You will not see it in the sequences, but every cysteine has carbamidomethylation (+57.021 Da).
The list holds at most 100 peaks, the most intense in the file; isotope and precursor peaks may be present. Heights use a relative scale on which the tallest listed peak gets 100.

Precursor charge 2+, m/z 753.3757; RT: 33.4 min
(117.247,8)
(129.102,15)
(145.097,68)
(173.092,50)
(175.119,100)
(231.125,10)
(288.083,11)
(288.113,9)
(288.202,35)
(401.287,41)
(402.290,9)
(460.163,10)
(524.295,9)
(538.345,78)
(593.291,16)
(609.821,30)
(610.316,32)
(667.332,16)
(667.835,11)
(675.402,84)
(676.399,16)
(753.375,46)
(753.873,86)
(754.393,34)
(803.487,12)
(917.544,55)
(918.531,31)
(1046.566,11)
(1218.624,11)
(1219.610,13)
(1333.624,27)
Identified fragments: 175.119 is y1; 288.202 is y2; 401.287 is y3; 538.345 is y4; 675.402 is y5; 803.487 is y6; 917.544 is y8; 1046.566 is y9; 1218.624 is y11; 609.821 is y11++; 667.332 is y12++; 173.092 is b2; 288.113 is b3; 460.163 is b5; 145.097 is a2; 753.375 is p++; 288.083 is DGD internal; 402.290 is y3 M+1; 667.835 is y12++ M+1; 676.399 is y5 M+1
Candidate: TADGDEGGKHHIIR
Certainty: 99%
Elemental formula: C62H100N22O22
Calculated monoisotopic mass: 1504.7383 Da
Error: -0.9 ppm
Bond coverage: 10 of 13
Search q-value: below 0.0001
Neutral mass: 1504.737 Da

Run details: The sample was prepared from Glycine max. Cleaved with trypsin. The experiment used Q Exactive HF as its mass spectrometer.